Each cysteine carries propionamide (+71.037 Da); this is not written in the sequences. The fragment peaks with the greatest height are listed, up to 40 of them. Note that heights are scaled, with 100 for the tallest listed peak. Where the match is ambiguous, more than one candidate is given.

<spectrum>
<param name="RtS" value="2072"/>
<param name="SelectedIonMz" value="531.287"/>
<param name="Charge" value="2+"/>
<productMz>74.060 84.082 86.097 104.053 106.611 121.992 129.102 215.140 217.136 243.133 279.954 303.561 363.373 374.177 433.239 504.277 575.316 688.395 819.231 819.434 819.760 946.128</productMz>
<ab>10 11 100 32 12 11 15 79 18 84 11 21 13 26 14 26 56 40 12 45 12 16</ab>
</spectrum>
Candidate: LEMLAASQAK 0.99
PTMs: none | Molecular formula: C45H80N12O15S | Theoretical neutral mass: 1060.5587 Da | Backbone bonds with an ion: 5 of 9 | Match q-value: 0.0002 | Protein: Acyl-CoA-binding domain-containing protein 5 (ACBD5, P07106)
Peak labels: imm. K-NH3 84.082; imm. L/I 86.097; imm. M 104.053; y1-H2O 129.102; a2 215.140; b2 243.133; b3 374.177; y4 433.239; y5 504.277; y6 575.316; y7 688.395; y8 819.434

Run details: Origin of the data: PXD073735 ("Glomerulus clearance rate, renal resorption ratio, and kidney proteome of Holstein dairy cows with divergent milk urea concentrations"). Species: Bos taurus. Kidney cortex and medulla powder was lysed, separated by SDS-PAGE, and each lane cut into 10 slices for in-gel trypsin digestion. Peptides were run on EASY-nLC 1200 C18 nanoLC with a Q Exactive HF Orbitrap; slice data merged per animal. The protein sample was treated with trypsin for digestion. Run on Q Exactive HF.